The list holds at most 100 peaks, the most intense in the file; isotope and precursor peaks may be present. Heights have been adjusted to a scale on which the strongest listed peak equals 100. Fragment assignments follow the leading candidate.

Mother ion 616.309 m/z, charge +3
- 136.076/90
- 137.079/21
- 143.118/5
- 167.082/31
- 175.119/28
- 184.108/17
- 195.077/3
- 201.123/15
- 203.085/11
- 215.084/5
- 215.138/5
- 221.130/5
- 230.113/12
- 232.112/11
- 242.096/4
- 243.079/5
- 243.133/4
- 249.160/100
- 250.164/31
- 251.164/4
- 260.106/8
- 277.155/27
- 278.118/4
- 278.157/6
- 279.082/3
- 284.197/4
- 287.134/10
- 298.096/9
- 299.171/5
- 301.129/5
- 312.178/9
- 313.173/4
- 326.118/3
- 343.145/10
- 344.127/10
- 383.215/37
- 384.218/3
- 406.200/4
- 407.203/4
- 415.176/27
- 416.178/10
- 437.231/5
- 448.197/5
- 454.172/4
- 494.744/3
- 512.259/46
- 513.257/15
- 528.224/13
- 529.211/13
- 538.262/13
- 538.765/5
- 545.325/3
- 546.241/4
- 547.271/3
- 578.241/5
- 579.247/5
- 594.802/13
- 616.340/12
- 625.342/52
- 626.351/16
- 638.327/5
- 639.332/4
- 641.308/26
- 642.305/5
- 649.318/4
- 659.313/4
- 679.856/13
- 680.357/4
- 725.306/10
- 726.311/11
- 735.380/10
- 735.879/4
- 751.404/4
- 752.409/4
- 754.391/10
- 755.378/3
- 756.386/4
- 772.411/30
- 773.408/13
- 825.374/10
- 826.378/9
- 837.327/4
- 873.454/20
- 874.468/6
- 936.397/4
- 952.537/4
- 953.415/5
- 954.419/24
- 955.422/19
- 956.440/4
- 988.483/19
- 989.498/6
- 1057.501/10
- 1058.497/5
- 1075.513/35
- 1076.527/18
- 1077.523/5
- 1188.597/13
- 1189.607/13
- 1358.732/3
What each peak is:
m/z 175.119: y1
m/z 201.123: int(LS)
m/z 215.138: int(LE-CO)
m/z 230.113: int(TQ)
m/z 232.112: a2
m/z 242.096: b2-H2O
m/z 243.079: b2-NH3
m/z 243.133: int(LE)
m/z 260.106: b2
m/z 284.197: int(GLL)
m/z 287.134: int(TQG)
m/z 299.171: int(QGL)
m/z 312.178: y2
m/z 313.173: y5^2+
m/z 343.145: b3-H2O
m/z 344.127: b3-NH3
m/z 383.215: y3
m/z 384.218: y3 M+1
m/z 437.231: y7^2+
m/z 494.744: y8^2+
m/z 512.259: y4
m/z 528.224: b5-H2O
m/z 529.211: b5-NH3
m/z 538.262: y9^2+
m/z 538.765: y9^2+ M+1
m/z 546.241: b5
m/z 594.802: y10^2+
m/z 625.342: y5
m/z 626.351: y5 M+1
m/z 641.308: b6-H2O
m/z 659.313: b6
m/z 679.856: y12^2+
m/z 680.357: y12^2+ M+1
m/z 735.380: y13-NH3^2+
m/z 735.879: y13-NH3^2+ M+1
m/z 754.391: b7-H2O
m/z 755.378: b7-NH3
m/z 772.411: b7
m/z 773.408: b7 M+1
m/z 873.454: y7
m/z 956.440: b9-H2O
m/z 988.483: y8
m/z 1057.501: b10-H2O
m/z 1058.497: b10-H2O M+1
m/z 1075.513: b10
m/z 1188.597: y10
m/z 1189.607: y10 M+1
Proposed sequence: QMTQGLLSDTFLEAHR, near certain, 99%
Monoisotopic mass: 1845.9043 Da | Intensity explained: 48% | Cleavages seen: 13 of 15 | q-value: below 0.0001 | Source protein: DNA replication licensing factor MCM7 (MCM7, A7SEF9) | Location: 286-301 | Protein's organism: Nematostella vectensis | Precursor neutral mass: 1845.905 Da | Order taken from the database: Q1-M2, T3-Q4
Probable second peptide in the scan: YIEVFYHC[Carbamidomethyl]V (2+), giving b2 277.155, y2 278.118, b3 406.200, y3 415.176, y4 578.241, y5 725.306, y7 953.415

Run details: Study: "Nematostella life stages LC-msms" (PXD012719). Sample organism: Nematostella vectensis. Peptides were generated by digestion with trypsin. Data were collected with HCD fragmentation on Q Exactive.